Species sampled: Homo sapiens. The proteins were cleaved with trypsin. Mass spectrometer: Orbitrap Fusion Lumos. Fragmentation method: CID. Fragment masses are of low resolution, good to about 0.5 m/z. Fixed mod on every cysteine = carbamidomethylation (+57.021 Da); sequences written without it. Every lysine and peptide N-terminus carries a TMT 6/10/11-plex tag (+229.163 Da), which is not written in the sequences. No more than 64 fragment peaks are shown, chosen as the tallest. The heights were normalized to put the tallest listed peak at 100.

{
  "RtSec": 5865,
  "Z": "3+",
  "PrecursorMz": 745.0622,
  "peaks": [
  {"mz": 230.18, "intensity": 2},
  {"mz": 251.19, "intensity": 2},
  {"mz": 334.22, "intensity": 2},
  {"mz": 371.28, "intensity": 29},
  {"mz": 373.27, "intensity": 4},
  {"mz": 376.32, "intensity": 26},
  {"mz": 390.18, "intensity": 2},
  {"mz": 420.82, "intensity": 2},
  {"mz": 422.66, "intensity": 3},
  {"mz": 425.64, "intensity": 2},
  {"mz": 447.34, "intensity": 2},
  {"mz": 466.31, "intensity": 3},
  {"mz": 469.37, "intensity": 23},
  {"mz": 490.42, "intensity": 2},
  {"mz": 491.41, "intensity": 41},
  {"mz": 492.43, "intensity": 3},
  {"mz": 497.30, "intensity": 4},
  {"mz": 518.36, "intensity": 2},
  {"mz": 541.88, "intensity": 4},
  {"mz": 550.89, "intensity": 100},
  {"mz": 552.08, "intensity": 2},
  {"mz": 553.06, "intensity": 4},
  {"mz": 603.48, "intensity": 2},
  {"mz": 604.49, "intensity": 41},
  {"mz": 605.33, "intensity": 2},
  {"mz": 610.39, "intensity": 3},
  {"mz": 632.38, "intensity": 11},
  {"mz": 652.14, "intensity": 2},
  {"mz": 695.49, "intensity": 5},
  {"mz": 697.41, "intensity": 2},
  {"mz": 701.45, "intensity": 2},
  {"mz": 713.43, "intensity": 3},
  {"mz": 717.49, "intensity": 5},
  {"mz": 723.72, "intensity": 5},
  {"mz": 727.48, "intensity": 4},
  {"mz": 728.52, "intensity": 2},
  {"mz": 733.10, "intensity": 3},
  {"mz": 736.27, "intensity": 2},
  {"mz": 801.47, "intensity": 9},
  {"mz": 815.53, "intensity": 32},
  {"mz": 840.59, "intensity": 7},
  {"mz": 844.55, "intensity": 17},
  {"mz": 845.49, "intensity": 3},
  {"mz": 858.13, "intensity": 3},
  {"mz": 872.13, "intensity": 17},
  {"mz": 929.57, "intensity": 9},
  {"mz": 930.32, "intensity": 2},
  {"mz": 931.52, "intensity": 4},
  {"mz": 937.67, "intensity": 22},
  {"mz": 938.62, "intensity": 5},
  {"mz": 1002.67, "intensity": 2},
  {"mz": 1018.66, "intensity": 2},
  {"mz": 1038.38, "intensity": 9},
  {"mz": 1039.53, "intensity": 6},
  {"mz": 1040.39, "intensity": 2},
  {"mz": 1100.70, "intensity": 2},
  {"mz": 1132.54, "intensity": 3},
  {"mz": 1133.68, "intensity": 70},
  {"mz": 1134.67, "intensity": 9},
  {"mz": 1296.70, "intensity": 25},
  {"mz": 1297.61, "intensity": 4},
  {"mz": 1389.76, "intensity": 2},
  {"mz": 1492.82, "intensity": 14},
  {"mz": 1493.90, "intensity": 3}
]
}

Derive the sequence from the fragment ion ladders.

The precursor ion at m/z 745.0622 carries charge 3+, so its neutral mass is 2232.165 Da.

y ladder (C-terminus first), start = water + proton (19.018):
y1 376.32: +357.30 = K(+229.16)
y2 491.41: +115.09 = D
y3 604.49: +113.08 = L/I
y5 840.59: +236.10 = a gap (could be H + V, in either order)
y6 937.67: +97.08 = P
y7 1100.70: +163.03 = Y
y(n) 1389.76: +289.06 = a gap (could be C(+57.02) + E, in either order)
Delta (MH+ - last y): 843.41 = a gap (residues unknown)

b series from the N-terminal end, starting value H+ (1.007):
b1 390.18: +389.17 = C(+57.02) with the terminal +229.16
b2 518.36: +128.18 = Q
b3 632.38: +114.02 = N
b5 844.55: +212.17 = a gap (could be D + P, or L/I + V, in either order)
b6 931.52: +86.97 = S
b7 1018.66: +87.14 = S
b8 1133.68: +115.02 = D
b9 1296.70: +163.02 = Y
b11 1492.82: +196.12 = a gap (could be P + V, in either order)

Across the two ladders, b 1492.82 to the complement of y 840.59: 99.23 = V
Across the two ladders, b 1492.82 to the complement of y 604.49: 136.87 = H

These singly charged ions give only part of the sequence: CQN{212.17}SSDYPVHLDK. Each L may be isoleucine.

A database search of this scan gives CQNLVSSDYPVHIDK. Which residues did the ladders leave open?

LV accounts for the 212.17 gap (calc. 212.152).
Peptide mass: 2232.161 Da (calculated).

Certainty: firm
Assigned peaks: y7 2+ at 550.89; b8 at 1133.68; y3 at 604.49; y2 at 491.41; b12 2+ at 815.53; y4 2+ at 371.28; y1 at 376.32; b9 at 1296.70; y6 2+ at 469.37; y6 at 937.67; b13 2+ at 872.13; b5 at 844.55; b11 at 1492.82; b3 at 632.38; b14 2+ at 929.57; y12 2+ at 801.47; b8 13C at 1134.67; y5 at 840.59; a4 at 717.49; y10 2+ at 695.49; y6 13C at 938.62; y7-H2O 2+ at 541.88; b6 at 931.52; b4-H2O at 727.48; b9 13C at 1297.61; b11 13C at 1493.90; y2 13C at 492.43; b5 13C at 845.49; y9 2+ at 652.14; y3 13C at 605.33; y7 at 1100.70; b1 at 390.18; y5 2+ at 420.82; b7 at 1018.66; b10 2+ at 697.41; y10 at 1389.76; b2 at 518.36